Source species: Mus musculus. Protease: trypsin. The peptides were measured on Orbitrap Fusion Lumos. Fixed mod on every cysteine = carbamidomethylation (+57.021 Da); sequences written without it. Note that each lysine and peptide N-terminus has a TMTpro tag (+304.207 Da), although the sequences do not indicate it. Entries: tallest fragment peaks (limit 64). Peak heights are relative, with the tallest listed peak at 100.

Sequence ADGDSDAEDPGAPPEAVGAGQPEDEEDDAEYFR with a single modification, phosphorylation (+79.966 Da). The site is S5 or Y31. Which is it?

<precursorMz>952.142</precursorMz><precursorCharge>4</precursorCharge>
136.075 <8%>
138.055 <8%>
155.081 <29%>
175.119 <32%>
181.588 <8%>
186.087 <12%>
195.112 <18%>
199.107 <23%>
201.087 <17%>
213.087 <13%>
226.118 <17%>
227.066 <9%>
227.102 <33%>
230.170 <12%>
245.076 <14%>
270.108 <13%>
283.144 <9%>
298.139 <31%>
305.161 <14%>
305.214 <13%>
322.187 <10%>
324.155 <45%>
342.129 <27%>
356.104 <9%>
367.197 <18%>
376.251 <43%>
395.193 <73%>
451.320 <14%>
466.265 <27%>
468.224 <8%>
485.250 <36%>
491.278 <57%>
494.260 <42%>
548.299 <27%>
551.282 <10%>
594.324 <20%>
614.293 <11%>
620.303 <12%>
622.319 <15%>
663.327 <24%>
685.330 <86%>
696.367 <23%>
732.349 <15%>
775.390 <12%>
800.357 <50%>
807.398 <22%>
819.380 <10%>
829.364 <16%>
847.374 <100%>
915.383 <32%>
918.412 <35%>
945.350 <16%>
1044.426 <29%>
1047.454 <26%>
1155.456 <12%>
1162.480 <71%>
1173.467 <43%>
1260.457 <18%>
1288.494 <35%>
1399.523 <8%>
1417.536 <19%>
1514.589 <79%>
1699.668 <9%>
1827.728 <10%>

The site is S5: ADGDS(+79.97)DAEDPGAPPEAVGAGQPEDEEDDAEYFR. The evidence from y5 at 685.330, y6 at 800.357 and y12 at 1514.589 fits S5 and not Y31.

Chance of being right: 0.99
Identified fragments: 175.119 y1 | 322.187 y2 | 485.250 y3 | 614.293 y4 | 685.330 y5 | 800.357 y6 | 915.383 y7 | 1044.426 y8 | 1173.467 y9 | 1288.494 y10 | 1417.536 y11 | 1514.589 y12 | 1699.668 y14 | 1827.728 y16 | 376.251 b1 | 491.278 b2 | 548.299 b3 | 663.327 b4 | 945.350 b6 | 1260.457 b9 | 305.161 y2-NH3 | 468.224 y3-NH3 | 1155.456 y9-H2O | 1399.523 y11-H2O | 732.349 b5-H3PO4 | 847.374 b6-H3PO4 | 918.412 b7-H3PO4 | 1047.454 b8-H3PO4 | 1162.480 b9-H3PO4 | 155.081 PG internal | 186.087 GQ internal | 195.112 PP internal | 199.107 PE-CO internal | 201.087 AE internal | 213.087 DP internal | 226.118 QP internal | 227.066 ED-H2O internal | 227.102 PE internal | 245.076 ED internal | 270.108 DPG internal | 298.139 PEA internal | 324.155 PPE internal | 342.129 EDP internal | 395.193 APPE internal | 494.260 PPEAV internal | 551.282 PPEAVG internal | 136.075 imm Y | 305.214 tag ion